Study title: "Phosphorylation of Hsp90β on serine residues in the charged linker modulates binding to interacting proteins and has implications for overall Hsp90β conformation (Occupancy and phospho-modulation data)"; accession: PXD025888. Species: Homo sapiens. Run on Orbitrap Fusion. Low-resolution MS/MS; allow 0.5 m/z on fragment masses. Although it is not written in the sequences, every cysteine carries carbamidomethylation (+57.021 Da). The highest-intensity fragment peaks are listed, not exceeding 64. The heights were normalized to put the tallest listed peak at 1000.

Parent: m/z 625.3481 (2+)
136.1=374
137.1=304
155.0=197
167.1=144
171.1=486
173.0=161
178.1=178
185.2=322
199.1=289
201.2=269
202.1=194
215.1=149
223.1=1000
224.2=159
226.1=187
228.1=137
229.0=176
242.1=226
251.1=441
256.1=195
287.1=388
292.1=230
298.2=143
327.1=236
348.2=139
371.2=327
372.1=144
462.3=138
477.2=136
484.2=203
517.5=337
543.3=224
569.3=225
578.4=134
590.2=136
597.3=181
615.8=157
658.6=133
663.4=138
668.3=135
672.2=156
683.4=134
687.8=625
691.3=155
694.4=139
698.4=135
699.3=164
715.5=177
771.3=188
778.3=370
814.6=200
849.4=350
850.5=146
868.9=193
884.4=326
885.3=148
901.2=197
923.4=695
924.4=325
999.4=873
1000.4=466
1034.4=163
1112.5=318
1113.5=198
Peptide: unassigned